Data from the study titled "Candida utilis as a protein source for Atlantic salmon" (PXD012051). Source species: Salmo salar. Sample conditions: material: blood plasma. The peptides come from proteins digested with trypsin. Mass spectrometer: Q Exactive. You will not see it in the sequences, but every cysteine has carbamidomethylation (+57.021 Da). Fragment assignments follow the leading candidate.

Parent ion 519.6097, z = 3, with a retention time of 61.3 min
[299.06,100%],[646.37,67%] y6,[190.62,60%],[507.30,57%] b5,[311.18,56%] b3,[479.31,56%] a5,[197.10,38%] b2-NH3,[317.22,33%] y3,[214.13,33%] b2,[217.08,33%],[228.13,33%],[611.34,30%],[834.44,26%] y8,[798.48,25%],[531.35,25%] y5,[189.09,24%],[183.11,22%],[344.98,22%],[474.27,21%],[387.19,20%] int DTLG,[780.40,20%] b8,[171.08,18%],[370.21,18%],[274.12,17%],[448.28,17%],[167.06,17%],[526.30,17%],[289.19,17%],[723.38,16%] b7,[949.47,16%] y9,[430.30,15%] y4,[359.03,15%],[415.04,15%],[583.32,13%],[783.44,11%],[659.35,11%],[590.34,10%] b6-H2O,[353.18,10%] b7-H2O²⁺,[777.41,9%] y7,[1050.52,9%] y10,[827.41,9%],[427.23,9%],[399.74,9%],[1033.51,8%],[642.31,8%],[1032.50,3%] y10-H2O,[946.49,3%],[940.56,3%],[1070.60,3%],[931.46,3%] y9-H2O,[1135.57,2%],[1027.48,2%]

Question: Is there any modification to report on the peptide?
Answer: No, none to report.

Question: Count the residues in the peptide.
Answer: Its length is 15 residues.

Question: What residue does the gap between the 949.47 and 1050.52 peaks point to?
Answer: That is a gap of 101.05, so it matches threonine (T) (residue mass 101.05).

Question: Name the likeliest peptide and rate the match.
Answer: GRPPVTDGMDTLGLK
How sure: confident, 99%

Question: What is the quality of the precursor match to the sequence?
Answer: +2.9 ppm, based on a calculated m/z of 519.6082.

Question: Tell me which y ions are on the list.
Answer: y3, y4, y5, y6, y7, y8, y9 and y10.

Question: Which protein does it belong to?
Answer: Beta-2-glycoprotein 1 (LOC106585643, A0A1S3PIP9), residues 26 to 40.

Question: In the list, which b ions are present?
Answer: b2, b3, b5, b7 and b8.